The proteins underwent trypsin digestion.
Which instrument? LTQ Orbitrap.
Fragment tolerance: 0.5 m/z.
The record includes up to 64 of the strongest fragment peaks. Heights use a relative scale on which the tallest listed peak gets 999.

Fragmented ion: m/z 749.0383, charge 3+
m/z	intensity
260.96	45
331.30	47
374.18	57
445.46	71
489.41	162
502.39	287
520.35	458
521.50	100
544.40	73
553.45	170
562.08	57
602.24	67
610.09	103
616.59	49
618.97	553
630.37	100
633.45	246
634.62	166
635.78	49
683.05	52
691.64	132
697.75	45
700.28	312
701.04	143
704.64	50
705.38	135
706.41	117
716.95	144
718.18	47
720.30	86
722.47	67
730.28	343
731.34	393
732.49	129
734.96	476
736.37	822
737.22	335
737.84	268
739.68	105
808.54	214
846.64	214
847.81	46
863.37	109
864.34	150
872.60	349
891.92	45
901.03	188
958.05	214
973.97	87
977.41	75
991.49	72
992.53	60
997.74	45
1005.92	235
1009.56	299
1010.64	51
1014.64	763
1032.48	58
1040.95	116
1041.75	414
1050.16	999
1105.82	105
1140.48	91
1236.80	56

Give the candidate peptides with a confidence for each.
HPTVATEQLQMYDTQGNLAK (0.99)

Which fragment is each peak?
1050.16 → b19^2
736.37 → b7
1014.64 → b18^2
618.97 → b11^2
731.34 → y7
872.60 → b15^2
737.22 → b7 M+1
700.28 → b12^2
1009.56 → y9
502.39 → y5
846.64 → y8
958.05 → b17^2
808.54 → b14^2
901.03 → b16^2
553.45 → b10^2
489.41 → b9^2
864.34 → b8
691.64 → y12^2 or b12-H2O^2
732.49 → y7 M+1
1040.95 → b19-H2O^2
863.37 → b15-H2O^2
1105.82 → b10
610.09 → b11-H2O^2
630.37 → y6
1140.48 → y10
977.41 → b9
544.40 → b10-H2O^2
991.49 → y9-H2O
445.46 → y4
1236.80 → b11
1010.64 → y9 M+1
331.30 → y3
847.81 → y8 M+1
891.92 → b16-H2O^2

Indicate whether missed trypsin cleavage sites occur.
There are none.

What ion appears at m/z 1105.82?
At m/z 1105.82 the ion is b10, which denotes the first 10 residues (HPTVATEQLQ), charge 1+.

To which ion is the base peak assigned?
m/z 1050.16 is labelled b19^2, which refers to the first 19 residues (HPTVATEQLQMYDTQGNLA), charge 2+.

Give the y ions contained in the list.
y3, y4, y5, y6, y7, y8, y9 and y10.